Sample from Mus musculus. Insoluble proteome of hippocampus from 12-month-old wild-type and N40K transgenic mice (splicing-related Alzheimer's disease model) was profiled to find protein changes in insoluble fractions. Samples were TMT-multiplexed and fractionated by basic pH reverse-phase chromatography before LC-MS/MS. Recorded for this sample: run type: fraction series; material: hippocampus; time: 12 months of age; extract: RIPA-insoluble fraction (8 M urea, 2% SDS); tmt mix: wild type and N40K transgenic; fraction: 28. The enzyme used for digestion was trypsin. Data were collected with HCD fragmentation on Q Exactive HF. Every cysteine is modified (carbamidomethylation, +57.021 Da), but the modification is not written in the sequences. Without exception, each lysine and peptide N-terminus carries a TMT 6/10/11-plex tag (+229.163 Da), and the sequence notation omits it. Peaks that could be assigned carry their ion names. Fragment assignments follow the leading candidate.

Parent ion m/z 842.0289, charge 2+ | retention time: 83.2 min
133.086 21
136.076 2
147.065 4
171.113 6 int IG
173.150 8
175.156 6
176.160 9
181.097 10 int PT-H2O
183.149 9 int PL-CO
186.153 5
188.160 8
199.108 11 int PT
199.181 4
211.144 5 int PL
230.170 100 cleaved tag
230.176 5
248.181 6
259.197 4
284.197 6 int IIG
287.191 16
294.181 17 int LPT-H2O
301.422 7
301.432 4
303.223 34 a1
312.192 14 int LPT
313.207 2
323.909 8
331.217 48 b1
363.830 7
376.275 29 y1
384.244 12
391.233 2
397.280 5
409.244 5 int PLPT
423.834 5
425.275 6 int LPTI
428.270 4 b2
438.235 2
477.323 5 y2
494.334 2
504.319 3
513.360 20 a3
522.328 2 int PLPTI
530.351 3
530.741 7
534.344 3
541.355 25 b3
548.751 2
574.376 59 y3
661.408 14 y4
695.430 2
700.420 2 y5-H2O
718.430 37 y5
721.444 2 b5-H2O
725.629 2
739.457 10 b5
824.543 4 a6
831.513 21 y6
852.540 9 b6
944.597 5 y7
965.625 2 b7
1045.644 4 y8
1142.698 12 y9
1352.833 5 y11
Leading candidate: TPLPTIIGSPTK (prob. 99%)
Formula: C72[13C]8H137N15[15N]2O21; Calculated mass: 1682.0384 Da; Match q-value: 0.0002; Species: Mus musculus; Neutral mass: 1682.043 Da; Residues whose order the peaks leave open: none